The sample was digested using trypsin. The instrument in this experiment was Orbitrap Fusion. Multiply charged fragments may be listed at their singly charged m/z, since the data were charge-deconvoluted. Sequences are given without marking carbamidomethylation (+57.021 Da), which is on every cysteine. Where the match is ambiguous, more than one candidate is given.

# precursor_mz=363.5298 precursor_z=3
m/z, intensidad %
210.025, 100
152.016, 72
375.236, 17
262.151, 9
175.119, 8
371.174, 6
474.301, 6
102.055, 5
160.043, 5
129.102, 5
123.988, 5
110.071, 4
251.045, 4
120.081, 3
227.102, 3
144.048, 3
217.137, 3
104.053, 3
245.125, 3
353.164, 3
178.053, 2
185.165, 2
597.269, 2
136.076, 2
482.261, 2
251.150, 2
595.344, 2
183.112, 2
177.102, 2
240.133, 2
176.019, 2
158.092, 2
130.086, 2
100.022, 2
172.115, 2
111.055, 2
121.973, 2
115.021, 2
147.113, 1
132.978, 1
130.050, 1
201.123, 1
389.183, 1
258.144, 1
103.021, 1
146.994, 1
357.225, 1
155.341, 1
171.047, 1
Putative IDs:
* EKMPEVLSR	0.99
Calculated monoisotopic mass: 1087.5696 Da; Error: -1.8 ppm; Share of listed intensity explained: 21%; Backbone bonds with an ion: 6 of 8; Measured neutral mass: 1087.568 Da; Order taken from the database: E1-K2, P4-E5
Peak identities: a1 (102.055) | imm M (104.053) | y1-17 (158.092) | y1 (175.119) | b2-18 (240.133) | y2-17 (245.125) | b2 (258.144) | y2 (262.151) | y3-18 (357.225) | b3-18 (371.174) | y3 (375.236) | b3 (389.183) | y4 (474.301) | b5-18 (597.269)